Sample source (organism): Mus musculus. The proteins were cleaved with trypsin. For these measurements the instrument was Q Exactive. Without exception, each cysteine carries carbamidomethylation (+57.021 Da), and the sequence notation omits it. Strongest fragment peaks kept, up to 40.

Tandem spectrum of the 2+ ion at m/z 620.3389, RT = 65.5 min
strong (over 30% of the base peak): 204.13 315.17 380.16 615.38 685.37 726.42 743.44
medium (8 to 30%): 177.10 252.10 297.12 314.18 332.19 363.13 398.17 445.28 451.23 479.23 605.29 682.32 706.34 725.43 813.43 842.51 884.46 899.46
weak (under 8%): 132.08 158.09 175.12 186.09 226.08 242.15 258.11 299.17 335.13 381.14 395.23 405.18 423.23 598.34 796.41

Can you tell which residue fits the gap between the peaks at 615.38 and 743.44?
A gap of 128.06 fits glutamine (Q), residue mass 128.06.

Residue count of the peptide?
Residue count: 12.

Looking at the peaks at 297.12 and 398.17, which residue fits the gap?
A gap of 101.05 fits threonine (T), residue mass 101.05.

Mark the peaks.
m/z 204.13: y2+
m/z 332.19: y3+
m/z 445.28: y4+
m/z 615.38: y6+
m/z 743.44: y7+
m/z 842.51: y8+
m/z 226.08: b2+
m/z 297.12: b3+
m/z 398.17: b4+
m/z 682.32: b7+
m/z 314.18: y3-H2O+
m/z 315.17: y3-NH3+
m/z 726.42: y7-NH3+
m/z 380.16: b4-H2O+
m/z 381.14: b4-NH3+
m/z 479.23: b5-H2O+
m/z 158.09: NA-CO internal
m/z 186.09: NA internal
m/z 242.15: IQ internal
m/z 299.17: QGL internal

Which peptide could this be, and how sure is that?
(pyro)-QNATVQGLIQGK
Match confidence: firm